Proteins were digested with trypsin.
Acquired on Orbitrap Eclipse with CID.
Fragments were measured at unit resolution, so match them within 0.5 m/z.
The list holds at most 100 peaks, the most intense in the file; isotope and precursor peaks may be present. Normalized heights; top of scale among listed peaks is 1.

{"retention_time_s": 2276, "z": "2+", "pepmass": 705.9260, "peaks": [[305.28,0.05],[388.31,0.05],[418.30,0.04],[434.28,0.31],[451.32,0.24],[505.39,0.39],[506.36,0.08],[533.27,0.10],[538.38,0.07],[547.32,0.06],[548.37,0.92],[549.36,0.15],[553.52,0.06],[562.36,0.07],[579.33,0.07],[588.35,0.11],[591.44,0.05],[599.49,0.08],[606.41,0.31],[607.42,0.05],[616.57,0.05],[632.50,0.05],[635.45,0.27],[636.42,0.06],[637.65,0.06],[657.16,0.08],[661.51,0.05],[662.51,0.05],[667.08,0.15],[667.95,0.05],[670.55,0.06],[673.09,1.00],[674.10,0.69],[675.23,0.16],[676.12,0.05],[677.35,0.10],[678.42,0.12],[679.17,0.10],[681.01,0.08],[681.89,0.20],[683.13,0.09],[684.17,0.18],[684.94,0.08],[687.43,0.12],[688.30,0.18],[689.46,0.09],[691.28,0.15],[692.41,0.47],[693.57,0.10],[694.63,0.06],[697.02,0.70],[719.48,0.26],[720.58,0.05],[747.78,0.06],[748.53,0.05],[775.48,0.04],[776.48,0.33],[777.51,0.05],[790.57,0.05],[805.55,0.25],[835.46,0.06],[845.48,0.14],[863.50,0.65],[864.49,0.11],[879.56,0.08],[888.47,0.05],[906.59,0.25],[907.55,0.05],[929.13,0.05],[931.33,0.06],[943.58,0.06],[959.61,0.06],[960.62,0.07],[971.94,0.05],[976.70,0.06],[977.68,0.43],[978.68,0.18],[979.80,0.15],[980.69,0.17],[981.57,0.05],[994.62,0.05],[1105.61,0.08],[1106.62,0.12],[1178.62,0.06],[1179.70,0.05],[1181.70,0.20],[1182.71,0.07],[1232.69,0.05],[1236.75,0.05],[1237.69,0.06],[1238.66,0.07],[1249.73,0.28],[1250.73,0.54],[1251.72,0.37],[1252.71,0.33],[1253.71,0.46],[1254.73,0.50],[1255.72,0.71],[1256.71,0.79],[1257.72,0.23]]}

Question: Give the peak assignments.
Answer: y1 +K[TMTpro] 451.32, y2 +P 548.37, y3 +S 635.45, y4 +G 692.41, y5 +L 805.55, y6 +T 906.59, y7 +A 977.68, b1 +[TMTpro]-E 434.28, b2 +A 505.39, b3 +T 606.41, b4 +L 719.48, b5 +G 776.48, b6 +S 863.50, y7-H2O 959.61, b3-H2O 588.35, b6-H2O 845.48, a5 748.53, precursor-H2O 2+ 697.02, b2 isotope 506.36, y2 isotope 549.36, b3 isotope 607.42, y3 isotope 636.42, y4 isotope 693.57, b4 isotope 720.58, b5 isotope 777.51, b6 isotope 864.49, y6 isotope 907.55, y7 isotope 978.68

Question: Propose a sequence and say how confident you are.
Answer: [TMTpro]-EATLGSPK[TMTpro]
Assignment confidence: 0.99

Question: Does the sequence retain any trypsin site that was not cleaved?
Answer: Zero missed sites.

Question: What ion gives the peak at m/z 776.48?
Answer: What appears at m/z 776.48 is b5, namely the first 5 residues (EATLG), charge 1+.

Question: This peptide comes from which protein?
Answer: Ankyrin-2 (ANK2, Q01484), residues 2310 to 2317.